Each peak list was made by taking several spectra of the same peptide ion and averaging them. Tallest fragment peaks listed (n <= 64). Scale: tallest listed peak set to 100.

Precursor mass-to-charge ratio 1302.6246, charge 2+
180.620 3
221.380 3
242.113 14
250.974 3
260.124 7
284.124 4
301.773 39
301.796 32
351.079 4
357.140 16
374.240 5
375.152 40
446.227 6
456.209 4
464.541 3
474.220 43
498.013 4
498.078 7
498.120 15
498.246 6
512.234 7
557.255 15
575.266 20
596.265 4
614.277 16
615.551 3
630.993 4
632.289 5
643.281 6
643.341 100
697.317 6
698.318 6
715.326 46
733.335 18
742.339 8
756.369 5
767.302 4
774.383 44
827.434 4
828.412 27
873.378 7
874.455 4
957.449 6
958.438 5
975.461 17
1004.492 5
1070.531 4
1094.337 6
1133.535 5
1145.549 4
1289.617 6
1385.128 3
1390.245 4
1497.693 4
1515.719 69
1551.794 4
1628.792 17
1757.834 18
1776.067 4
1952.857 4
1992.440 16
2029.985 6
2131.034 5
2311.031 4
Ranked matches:
* (cm)-TTDVTGTIELPEGVEMVMPGDNIK [high, 90%]
Bonds covered: 9 of 23
Ion assignments: 242.11 TGT-H2O internal | 260.12 TGT internal | 284.12 PEG internal | 374.24 y3 | 512.23 PEGVE internal | 643.28 PEGVEM internal | 643.34 y6 | 756.37 y7-H2O | 774.38 y7 | 958.44 b9-H2O | 1004.49 y9 | 1133.54 y10 | 1289.62 y12 | 1515.72 y14 | 1628.79 y15 | 1757.83 y16

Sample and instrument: Sample: Escherichia coli. Spectra were acquired by HCD fragmentation.